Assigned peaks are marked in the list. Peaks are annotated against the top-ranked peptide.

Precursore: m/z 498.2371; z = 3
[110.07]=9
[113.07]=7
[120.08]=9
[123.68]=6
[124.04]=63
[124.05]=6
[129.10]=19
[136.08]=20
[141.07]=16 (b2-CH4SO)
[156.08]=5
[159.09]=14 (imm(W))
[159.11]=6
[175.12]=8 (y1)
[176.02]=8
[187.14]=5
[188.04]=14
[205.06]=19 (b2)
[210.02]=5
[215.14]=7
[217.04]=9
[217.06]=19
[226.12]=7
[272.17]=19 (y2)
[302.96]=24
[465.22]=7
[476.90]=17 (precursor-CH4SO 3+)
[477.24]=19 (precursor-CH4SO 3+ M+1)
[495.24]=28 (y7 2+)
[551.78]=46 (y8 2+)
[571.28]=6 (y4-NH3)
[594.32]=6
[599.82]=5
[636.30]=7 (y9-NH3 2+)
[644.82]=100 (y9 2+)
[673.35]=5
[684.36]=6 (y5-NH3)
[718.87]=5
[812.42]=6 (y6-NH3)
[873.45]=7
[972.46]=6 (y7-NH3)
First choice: GM(ox)WIC(cam)QIC(cam)RPR (99%)
Intensity explained: 53% | Backbone bonds with an ion: 5 of 10 | Species: Homo sapiens | Residues whose order the peaks leave open: G1-M2, C5-R9

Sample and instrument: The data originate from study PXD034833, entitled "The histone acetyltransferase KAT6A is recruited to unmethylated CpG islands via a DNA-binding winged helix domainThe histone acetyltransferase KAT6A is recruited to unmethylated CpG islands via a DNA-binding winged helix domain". Sample origin: Homo sapiens. Experimental condition: strain: HEK293; material: cells; extract: FLAG immunoprecipitation. The peptides result from digestion with trypsin. Instrument: Q Exactive HF; fragmentation: HCD.